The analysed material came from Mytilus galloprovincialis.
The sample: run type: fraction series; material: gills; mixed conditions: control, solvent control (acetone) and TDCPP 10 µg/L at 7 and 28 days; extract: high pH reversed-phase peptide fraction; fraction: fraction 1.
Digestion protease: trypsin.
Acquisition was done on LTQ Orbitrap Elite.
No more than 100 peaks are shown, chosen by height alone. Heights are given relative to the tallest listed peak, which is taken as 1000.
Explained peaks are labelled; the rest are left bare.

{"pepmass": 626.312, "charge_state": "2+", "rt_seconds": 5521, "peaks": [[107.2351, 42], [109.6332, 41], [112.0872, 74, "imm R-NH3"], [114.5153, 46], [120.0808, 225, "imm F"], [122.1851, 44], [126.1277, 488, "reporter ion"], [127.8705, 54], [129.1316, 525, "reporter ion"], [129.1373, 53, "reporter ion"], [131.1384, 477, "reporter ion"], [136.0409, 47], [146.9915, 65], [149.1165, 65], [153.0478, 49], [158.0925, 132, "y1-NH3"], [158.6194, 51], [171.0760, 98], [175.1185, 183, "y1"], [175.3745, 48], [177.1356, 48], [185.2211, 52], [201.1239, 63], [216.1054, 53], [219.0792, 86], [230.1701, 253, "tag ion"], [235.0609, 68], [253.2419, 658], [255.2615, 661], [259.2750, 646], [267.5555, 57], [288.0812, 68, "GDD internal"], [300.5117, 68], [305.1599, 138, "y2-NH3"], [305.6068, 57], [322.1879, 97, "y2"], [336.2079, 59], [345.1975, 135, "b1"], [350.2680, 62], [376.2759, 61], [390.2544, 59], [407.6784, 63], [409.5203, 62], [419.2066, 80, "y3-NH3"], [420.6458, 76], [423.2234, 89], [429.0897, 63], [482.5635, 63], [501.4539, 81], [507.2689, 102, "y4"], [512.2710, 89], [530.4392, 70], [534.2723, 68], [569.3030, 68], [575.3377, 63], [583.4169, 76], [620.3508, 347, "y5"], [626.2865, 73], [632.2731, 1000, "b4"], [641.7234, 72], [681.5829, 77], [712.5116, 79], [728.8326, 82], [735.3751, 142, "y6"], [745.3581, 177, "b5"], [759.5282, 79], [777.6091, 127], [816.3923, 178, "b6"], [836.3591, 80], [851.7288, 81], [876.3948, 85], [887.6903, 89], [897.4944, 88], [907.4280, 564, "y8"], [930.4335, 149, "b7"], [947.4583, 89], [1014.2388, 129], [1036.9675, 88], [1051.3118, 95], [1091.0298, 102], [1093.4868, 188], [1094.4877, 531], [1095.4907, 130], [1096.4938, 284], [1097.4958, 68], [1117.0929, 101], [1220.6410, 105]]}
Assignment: (tmt)-DGDDIANFR
P(correct): 99%
PTMs: a TMT 6/10/11-plex tag on the N-terminus
Neutral mass: 1250.609 Da
Order taken from the database: G2-D3